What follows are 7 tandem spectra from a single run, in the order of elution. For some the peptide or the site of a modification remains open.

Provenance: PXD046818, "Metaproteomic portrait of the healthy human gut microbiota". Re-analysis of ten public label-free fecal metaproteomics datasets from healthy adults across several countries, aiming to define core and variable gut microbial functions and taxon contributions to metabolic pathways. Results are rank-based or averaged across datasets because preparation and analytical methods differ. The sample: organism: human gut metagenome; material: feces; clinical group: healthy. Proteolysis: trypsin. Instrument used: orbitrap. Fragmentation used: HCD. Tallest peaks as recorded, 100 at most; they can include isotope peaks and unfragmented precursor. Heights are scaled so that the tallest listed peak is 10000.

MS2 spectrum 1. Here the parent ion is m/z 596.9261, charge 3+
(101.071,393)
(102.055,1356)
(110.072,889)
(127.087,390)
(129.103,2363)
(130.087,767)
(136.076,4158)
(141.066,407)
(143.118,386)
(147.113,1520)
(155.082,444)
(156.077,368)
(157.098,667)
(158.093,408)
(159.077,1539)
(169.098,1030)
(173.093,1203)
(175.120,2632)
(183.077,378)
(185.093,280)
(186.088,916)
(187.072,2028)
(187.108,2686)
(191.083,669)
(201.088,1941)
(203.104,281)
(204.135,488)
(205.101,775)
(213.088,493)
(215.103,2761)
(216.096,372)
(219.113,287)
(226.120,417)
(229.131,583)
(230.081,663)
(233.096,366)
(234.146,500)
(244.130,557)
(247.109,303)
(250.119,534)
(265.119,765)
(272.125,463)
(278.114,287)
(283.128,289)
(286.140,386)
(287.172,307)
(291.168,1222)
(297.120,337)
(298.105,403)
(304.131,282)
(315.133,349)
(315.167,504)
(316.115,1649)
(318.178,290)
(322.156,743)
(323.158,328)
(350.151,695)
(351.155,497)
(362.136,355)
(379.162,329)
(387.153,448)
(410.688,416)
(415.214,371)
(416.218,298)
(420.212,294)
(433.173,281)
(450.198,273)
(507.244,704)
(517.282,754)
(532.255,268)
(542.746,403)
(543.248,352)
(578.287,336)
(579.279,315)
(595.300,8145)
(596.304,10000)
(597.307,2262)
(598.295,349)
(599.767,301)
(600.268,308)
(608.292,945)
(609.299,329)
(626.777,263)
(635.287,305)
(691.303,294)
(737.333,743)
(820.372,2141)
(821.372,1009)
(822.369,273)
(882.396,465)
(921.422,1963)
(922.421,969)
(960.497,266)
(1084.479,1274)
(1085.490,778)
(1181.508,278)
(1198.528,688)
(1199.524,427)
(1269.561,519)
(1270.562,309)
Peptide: none found

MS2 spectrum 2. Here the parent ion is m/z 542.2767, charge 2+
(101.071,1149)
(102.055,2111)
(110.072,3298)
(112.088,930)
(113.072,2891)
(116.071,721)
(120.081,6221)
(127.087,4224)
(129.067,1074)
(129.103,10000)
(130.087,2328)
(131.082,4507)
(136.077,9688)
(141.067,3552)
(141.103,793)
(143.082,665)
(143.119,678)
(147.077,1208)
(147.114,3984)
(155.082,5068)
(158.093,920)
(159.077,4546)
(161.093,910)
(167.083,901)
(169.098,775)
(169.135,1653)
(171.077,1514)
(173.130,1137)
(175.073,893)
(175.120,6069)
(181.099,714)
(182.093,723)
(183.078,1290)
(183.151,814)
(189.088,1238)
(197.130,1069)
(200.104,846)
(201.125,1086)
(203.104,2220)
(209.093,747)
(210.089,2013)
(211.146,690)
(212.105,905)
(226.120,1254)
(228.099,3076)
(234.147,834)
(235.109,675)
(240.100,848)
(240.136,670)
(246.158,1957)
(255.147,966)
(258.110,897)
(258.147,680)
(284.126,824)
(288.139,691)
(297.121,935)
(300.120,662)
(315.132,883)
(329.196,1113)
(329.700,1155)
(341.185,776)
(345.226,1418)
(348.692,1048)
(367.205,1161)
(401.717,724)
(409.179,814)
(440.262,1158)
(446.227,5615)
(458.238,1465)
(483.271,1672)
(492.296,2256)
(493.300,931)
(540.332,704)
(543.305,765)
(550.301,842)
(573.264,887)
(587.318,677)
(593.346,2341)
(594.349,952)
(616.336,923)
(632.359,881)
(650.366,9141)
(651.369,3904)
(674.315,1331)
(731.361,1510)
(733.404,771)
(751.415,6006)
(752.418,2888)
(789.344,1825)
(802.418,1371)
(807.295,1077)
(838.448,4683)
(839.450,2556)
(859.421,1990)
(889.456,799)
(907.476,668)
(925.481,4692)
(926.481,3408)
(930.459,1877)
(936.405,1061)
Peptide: not identified

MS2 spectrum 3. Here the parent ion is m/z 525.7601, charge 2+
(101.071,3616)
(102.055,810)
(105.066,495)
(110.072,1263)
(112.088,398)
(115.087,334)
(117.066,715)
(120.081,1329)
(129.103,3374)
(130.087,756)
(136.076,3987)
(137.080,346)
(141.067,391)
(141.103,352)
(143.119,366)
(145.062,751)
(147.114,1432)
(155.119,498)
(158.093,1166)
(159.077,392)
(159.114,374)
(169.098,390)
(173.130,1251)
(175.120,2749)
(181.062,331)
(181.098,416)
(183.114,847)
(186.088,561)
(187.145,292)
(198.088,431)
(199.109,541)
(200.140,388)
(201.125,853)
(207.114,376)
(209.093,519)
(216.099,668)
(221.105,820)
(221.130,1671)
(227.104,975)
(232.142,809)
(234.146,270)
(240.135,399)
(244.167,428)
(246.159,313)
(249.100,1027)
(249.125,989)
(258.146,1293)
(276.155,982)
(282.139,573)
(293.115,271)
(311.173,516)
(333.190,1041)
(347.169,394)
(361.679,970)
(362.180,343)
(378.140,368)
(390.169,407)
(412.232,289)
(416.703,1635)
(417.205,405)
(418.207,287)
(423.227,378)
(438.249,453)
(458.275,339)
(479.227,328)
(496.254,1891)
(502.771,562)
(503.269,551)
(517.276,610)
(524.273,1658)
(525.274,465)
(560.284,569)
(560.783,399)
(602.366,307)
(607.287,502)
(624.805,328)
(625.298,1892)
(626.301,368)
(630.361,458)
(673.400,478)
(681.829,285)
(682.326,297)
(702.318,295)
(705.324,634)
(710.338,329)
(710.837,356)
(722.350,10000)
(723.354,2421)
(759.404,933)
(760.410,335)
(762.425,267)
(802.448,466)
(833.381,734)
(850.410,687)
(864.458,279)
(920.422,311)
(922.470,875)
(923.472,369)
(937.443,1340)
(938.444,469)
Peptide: LSQPEYSAR
Confidence: 90%
Could also be: none found
Assigned peaks: y6 = 722.350 | imm. Y = 136.076 | imm. Q = 101.071 | y1 = 175.120 | y6 M+1 = 723.354 | y5 = 625.298 | y4 = 496.254 | y7-H2O++ = 416.703 | y8 = 937.443 | a2 = 173.130 | y1-NH3 = 158.093 | y3 = 333.190 | internal-PE = 227.104 | y6++ = 361.679 | b2 = 201.125 | b2-H2O = 183.114 | imm. E = 102.055 | y7-NH3 = 833.381 | y7 = 850.410 | internal-SQ = 216.099 | y6-NH3 = 705.324 | internal-PE-CO = 199.109 | internal-PE-H2O = 209.093 | b3-H2O = 311.173 | y5-H2O = 607.287 | y8 M+1 = 938.444 | internal-SQ-H2O = 198.088 | internal-PEY = 390.169 | y7-H2O++ M+1 = 417.205 | imm. R-NH3 = 112.088 | internal-SA = 159.077 | internal-SA-H2O = 141.067 | y5 M+1 = 626.301 | imm. Y M+1 = 137.080 | y6++ M+1 = 362.180 | y4-NH3 = 479.227 | y2 = 246.159 | y8-NH3 = 920.422 | internal-EY = 293.115

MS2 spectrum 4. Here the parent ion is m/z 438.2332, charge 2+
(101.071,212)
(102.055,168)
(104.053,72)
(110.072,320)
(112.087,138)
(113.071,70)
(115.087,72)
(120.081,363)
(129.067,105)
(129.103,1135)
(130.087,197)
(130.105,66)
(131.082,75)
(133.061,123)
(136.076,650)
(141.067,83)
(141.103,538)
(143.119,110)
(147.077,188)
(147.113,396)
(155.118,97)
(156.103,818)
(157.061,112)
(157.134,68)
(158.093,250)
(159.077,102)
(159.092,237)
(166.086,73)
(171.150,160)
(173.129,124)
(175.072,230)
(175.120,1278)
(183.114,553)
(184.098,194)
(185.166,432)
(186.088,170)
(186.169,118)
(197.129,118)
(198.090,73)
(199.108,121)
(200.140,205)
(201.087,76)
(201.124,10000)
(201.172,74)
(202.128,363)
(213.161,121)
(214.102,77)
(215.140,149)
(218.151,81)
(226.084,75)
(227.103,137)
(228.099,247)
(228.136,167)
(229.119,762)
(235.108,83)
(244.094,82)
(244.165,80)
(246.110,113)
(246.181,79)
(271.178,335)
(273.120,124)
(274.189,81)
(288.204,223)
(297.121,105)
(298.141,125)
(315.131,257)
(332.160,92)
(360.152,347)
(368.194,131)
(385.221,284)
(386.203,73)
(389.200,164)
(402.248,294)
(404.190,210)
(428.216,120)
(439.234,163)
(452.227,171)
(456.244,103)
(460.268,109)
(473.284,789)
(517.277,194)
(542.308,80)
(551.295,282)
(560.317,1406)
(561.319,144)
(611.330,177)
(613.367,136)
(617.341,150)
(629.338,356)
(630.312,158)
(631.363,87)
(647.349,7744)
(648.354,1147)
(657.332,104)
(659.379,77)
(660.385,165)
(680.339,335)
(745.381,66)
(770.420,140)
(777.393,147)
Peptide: DISSANLR
Confidence: 95%
Could also be: none found
Assigned peaks: a2 = 201.124 | y6 = 647.349 | y5 = 560.317 | y1 = 175.120 | y6 M+1 = 648.354 | y4 = 473.284 | b2 = 229.119 | a2 M+1 = 202.128 | y6-H2O = 629.338 | internal-SSAN = 360.152 | y2-NH3 = 271.178 | y3 = 402.248 | y3-NH3 = 385.221 | y1-NH3 = 158.093 | internal-SSA-H2O = 228.099 | internal-SS = 175.072 | y2 = 288.204 | internal-NL-CO = 200.140 | internal-SS-CO = 147.077 | internal-AN = 186.088 | internal-NL = 228.136 | y5 M+1 = 561.319 | imm. R-NH3 = 112.087 | b3-H2O = 298.141 | internal-SAN = 273.120 | internal-SSA = 246.110 | internal-SS-H2O = 157.061 | internal-SA = 159.077 | internal-SA-H2O = 141.067 | y5-H2O = 542.308 | internal-SA-CO = 131.082 | internal-SANL = 386.203

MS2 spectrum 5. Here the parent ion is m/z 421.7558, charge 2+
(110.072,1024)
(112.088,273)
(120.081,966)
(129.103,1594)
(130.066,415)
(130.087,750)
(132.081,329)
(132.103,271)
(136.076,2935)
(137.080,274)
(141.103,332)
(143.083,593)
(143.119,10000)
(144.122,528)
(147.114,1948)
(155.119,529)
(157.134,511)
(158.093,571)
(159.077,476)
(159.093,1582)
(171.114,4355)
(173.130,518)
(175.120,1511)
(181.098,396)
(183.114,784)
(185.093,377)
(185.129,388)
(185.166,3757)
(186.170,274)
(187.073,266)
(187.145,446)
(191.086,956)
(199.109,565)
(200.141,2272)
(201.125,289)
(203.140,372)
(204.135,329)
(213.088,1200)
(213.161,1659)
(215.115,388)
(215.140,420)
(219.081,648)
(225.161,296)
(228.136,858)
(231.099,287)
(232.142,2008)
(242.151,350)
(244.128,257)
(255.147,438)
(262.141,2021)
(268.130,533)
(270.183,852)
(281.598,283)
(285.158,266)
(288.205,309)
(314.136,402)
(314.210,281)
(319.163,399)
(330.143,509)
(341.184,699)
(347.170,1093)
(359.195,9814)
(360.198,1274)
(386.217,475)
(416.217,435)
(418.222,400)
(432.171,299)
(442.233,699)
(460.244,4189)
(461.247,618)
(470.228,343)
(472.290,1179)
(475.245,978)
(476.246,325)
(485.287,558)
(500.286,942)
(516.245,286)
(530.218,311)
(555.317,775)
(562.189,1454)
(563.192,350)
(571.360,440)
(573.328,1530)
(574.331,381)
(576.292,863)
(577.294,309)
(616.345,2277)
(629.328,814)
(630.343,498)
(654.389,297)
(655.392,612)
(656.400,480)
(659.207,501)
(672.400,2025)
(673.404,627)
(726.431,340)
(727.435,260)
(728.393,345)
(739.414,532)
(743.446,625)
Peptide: none found
Several fragments fit a peptide of similar m/z: LAGLVGPGR (2+, m/z 420.26): y1 = 175.120 | b2 = 185.129 | y2 = 232.142 | b3 = 242.151 | y4 = 386.217 | y5 = 485.287 | y7 = 655.392 | y8 = 726.431

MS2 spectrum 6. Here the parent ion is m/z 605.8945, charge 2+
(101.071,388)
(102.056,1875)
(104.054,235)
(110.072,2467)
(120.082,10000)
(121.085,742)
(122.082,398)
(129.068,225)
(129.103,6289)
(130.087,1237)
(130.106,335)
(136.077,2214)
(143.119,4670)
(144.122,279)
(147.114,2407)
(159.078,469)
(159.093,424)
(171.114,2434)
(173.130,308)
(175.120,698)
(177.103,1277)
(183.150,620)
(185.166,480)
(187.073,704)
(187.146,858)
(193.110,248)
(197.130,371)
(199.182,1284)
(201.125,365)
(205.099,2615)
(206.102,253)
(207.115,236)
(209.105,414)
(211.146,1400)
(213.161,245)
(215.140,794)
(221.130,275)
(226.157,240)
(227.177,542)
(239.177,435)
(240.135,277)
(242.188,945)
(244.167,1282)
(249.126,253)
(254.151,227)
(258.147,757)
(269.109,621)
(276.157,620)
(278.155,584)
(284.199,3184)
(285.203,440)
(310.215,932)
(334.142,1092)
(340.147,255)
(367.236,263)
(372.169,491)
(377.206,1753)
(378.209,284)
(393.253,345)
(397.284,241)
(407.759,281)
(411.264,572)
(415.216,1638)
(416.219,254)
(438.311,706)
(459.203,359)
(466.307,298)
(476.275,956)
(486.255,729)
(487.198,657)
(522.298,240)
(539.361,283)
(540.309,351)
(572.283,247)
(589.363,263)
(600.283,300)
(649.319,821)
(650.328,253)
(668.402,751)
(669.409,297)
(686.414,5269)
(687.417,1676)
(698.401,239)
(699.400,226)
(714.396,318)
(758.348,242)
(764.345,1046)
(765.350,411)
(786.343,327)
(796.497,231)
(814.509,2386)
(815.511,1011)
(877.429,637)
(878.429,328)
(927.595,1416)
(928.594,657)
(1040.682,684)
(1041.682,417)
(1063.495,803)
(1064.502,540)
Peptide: GIIIKPLVTEK
Confidence: 99%
Could also be: none found
Assigned peaks: y1-H2O = 129.103 | y6 = 686.414 | a2 = 143.119 | b3 = 284.199 | b2 = 171.114 | y1 = 147.114 | y7 = 814.509 | imm. E = 102.056 | y3 = 377.206 | y6 M+1 = 687.417 | y8 = 927.595 | y1-NH3 = 130.087 | y7 M+1 = 815.511 | y4 = 476.275 | internal-PLV = 310.215 | y2-H2O = 258.147 | y6-H2O = 668.402 | internal-KPLV = 438.311 | y9 = 1040.682 | y8 M+1 = 928.594 | y2 = 276.157 | internal-PLVT = 411.264 | b3 M+1 = 285.203 | y9 M+1 = 1041.682 | internal-PLVTE = 540.309 | y1-H2O M+1 = 130.106 | y6-H2O M+1 = 669.409 | y3 M+1 = 378.209 | y7++ = 407.759 | a2 M+1 = 144.122 | y5 = 589.363 | b4 = 397.284 | y7-H2O = 796.497

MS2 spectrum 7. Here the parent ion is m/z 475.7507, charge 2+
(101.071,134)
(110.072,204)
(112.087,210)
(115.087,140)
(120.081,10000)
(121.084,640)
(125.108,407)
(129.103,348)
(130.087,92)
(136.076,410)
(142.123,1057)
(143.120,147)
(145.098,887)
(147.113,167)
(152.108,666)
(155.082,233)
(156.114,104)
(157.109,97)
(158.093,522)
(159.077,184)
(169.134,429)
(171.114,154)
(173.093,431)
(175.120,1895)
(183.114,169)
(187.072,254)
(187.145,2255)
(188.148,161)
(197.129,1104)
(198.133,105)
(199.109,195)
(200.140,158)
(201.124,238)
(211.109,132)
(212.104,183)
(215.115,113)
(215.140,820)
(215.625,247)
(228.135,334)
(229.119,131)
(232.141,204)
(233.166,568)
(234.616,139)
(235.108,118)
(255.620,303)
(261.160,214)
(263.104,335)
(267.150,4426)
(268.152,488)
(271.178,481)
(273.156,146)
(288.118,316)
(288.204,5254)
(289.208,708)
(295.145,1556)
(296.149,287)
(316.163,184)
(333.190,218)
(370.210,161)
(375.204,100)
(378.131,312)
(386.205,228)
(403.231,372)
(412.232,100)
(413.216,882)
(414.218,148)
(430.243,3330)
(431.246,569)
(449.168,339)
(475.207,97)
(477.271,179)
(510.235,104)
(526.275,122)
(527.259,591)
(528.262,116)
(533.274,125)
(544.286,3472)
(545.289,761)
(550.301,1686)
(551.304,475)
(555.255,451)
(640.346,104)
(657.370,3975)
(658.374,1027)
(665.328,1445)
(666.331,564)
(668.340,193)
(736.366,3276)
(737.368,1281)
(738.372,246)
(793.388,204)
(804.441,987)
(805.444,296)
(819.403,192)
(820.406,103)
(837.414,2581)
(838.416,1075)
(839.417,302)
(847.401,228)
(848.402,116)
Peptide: LTADFDLR
Confidence: 99%
Could also be: none found
Assigned peaks: imm. F = 120.081 | y2 = 288.204 | y6 = 736.366 | y7 = 837.414 | a2 = 187.145 | y1 = 175.120 | y4 = 550.301 | y5 = 665.328 | y6 M+1 = 737.368 | b2-H2O = 197.129 | y7 M+1 = 838.416 | internal-TA-CO = 145.098 | b2 = 215.140 | y2 M+1 = 289.208 | imm. F M+1 = 121.084 | y5 M+1 = 666.331 | y1-NH3 = 158.093 | y2-NH3 = 271.178 | y4 M+1 = 551.304 | internal-TA = 173.093 | y3 = 403.231 | internal-ADFD = 449.168 | internal-DF = 263.104 | internal-TAD = 288.118 | internal-DFD = 378.131 | y7 M+2 = 839.417 | internal-AD = 187.072 | y6 M+2 = 738.372 | internal-DL-CO = 201.124 | internal-TA-H2O = 155.082 | y3-NH3 = 386.205 | imm. R-NH3 = 112.087 | y7-H2O = 819.403 | internal-AD-CO = 159.077 | a2 M+1 = 188.148 | internal-DL = 229.119 | y4-NH3 = 533.274 | internal-DF-CO = 235.108 | b2-H2O M+1 = 198.133 | y7-H2O M+1 = 820.406 | y1-H2O = 157.109
Probable co-eluting peptide: FFINPTGR (2+, m/z 476.26): y2 = 232.141 | b2 = 295.145 | y3 = 333.190 | y4 = 430.243 | y5 = 544.286 | y6 = 657.370 | y7 = 804.441